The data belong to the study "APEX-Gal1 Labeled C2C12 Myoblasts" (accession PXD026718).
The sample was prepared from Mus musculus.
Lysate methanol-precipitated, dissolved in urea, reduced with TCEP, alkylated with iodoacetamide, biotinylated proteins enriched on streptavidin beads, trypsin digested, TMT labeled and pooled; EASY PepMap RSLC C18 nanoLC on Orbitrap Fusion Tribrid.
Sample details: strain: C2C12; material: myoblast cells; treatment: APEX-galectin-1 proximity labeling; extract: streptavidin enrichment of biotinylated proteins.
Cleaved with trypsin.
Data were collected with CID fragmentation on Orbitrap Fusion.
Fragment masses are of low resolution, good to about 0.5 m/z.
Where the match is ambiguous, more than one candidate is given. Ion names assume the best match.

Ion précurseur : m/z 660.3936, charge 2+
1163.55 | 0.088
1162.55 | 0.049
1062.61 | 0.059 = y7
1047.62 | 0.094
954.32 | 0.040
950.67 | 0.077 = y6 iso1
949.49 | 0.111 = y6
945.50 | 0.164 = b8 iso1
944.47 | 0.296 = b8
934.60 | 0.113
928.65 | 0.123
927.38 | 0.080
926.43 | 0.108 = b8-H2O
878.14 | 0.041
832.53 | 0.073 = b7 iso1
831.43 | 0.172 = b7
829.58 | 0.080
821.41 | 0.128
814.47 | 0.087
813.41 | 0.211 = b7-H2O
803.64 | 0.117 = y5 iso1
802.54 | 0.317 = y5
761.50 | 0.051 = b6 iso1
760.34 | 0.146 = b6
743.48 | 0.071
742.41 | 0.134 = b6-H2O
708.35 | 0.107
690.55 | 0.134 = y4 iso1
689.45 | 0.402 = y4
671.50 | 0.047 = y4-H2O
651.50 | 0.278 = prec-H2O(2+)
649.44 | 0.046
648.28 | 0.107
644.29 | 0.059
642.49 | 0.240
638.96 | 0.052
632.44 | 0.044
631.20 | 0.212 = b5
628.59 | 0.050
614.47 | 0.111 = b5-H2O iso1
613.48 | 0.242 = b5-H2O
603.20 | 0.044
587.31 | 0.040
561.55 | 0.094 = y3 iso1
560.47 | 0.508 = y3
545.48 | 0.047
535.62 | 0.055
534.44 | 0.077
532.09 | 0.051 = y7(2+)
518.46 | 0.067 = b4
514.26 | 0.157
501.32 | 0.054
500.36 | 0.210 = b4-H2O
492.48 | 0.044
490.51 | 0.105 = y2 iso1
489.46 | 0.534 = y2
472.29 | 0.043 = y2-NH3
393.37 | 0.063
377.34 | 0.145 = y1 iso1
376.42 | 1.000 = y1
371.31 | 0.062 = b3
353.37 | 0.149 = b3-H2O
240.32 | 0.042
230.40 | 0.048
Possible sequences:
1. EQLFLEALK[TMT6plex]	0.99
PTMs: a TMT 6/10/11-plex tag on K9; Elemental formula: C59[13C]4H103N12[15N]O17; Precursor mass error: +2.0 ppm; Intensity explained: 73%; Bond coverage: 7 of 8; From protein: IgG receptor FcRn large subunit p51 (Fcgrt, Q61559); Residues: 93-101; Protein's organism: Mus musculus; Neutral mass: 1318.773 Da; Residues whose order the peaks leave open: E1-Q2